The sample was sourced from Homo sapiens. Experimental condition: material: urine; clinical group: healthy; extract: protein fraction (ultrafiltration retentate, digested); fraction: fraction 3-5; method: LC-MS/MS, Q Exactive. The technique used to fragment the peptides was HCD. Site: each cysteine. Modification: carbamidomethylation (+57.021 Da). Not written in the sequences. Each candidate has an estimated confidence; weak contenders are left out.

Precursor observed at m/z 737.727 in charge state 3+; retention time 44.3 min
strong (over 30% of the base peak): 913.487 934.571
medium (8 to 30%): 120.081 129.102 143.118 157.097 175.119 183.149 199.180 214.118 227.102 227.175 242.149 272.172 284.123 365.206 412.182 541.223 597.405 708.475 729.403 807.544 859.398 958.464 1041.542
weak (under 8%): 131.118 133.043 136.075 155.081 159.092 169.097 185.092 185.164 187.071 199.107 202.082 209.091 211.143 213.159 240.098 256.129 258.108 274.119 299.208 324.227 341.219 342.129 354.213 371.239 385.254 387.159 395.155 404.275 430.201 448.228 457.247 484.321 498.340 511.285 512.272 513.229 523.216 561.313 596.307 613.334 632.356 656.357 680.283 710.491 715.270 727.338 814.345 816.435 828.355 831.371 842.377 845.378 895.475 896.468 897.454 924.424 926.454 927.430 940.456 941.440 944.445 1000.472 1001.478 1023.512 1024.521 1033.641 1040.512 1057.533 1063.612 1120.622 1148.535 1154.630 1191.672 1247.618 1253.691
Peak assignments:
- y1 +R, 175.119
- y3 +SW, 448.228
- y4 +L, 561.313
- y5 +A, 632.356
- y6 +P, 729.403
- y6++, 365.206
- y7 +S, 816.435
- y8 +P, 913.487
- y8++, 457.247
- y9 +Q, 1041.542
- y10 +L, 1154.630
- y11 +V, 1253.691
- b2 +LL, 227.175
- b3 +N, 341.219
- b6 +SNA, 613.334
- b8 +MD, 859.398
- b9 +V, 958.464
- b10 +V, 1057.533
- y8-H2O, 895.475
- y8-NH3, 896.468
- y9-NH3, 1024.521
- y9-H2O++, 512.272
- b6-NH3, 596.307
- b7-NH3, 727.338
- b8-NH3, 842.377
- b9-H2O, 940.456
- b9-NH3, 941.440
- b10-NH3, 1040.512
- a2, 199.180
- int(PS-CO), 157.097
- int(PA), 169.097
- int(PS), 185.092
- int(VL-CO), 185.164
- int(NS), 202.082
- int(VL), 213.159
- int(LQ), 242.149
- int(SPA), 256.129
- int(SW), 274.119
- int(NSNA), 387.159
- Imm-W, 159.092
Best candidate: LLNSNAMDVVLQPSPALSWR
Conf.: very strong
Also possible: none
Source protein: Lysosomal alpha-glucosidase (GAA, P10253)
Position in protein: 312-331